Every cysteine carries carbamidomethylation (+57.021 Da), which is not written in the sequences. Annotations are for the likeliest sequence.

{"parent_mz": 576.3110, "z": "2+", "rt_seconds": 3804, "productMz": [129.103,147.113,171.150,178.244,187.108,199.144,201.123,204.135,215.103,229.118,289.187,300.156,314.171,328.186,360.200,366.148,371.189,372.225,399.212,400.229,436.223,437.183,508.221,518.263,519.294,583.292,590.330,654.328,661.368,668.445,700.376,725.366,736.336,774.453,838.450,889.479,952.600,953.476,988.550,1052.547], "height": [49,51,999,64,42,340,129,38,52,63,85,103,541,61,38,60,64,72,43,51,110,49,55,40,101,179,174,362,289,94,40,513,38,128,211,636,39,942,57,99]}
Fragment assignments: 171.150 is a2, 953.476 is y9, 889.479 is y9-CH4SO, 314.171 is b3, 725.366 is y7, 654.328 is y6, 199.144 is b2, 661.368 is y7-CH4SO, 838.450 is y8, 583.292 is y5, 590.330 is y6-CH4SO, 201.123 is y2-NH3, 774.453 is y8-CH4SO, 436.223 is y4, 300.156 is DLA internal, 519.294 is y5-CH4SO, 1052.547 is y10, 289.187 is y3, 372.225 is y4-CH4SO, 229.118 is DL internal, 328.186 is VDL internal, 366.148 is AFM[Oxidation] internal, 988.550 is y10-CH4SO, 215.103 is VD internal, 147.113 is y1, 437.183 is AAFM[Oxidation] internal, 129.103 is y1-H2O, 187.108 is VD-CO internal, 518.263 is y10-NH3 2+
Interpretation: VVDLAAFM[Oxidation]AAK
Estimated probability: 0.99
Modified residues: oxidation on M8; Formula: C52H86N12O15S; Theoretical neutral mass: 1150.6056 Da; Backbone bonds with an ion: 9 of 10; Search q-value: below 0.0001; Precursor neutral mass: 1150.607 Da; Stretches of unproven order: none

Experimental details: Taxon: Moorella thermoacetica ATCC 39073. Recorded for this sample: strain: ATCC 39073. Enzyme used for proteolysis: trypsin. MS instrument: Orbitrap Fusion Lumos | fragmentation: HCD.